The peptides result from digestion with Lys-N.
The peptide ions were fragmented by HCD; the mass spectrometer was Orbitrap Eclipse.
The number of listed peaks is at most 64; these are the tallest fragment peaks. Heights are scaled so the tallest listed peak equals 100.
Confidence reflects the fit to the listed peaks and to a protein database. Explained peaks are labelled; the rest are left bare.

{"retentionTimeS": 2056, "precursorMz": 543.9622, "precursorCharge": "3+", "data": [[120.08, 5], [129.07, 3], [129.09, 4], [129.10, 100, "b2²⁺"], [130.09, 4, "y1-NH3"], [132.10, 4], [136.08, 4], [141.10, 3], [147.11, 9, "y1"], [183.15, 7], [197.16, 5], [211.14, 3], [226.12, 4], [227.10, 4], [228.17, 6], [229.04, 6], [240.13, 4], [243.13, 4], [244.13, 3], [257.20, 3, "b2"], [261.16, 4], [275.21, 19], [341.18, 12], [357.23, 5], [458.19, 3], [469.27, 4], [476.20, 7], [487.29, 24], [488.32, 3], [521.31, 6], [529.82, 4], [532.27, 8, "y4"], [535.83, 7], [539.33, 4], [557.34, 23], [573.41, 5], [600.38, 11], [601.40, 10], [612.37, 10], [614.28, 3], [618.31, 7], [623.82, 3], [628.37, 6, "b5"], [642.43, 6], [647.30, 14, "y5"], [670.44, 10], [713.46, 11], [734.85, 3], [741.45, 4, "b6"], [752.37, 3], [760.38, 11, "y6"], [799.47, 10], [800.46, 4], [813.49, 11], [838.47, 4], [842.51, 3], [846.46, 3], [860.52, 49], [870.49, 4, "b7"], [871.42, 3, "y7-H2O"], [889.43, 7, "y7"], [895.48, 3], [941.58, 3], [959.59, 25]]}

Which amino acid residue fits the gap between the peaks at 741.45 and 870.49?
A residue mass of 129.04, that of glutamate (E), matches the observed gap of 129.04.

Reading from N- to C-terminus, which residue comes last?
K, that is, lysine.

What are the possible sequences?
KKLEELELDEQQK, 0.99
Likely interfering peptide: KVFLLPDKK/2 at m/z 544.35, with b2 228.17, y2 275.21, y4 487.29, b4 488.32, y5 600.38, b5 601.40, b7 813.49, y7 860.52, b8 941.58, y8 959.59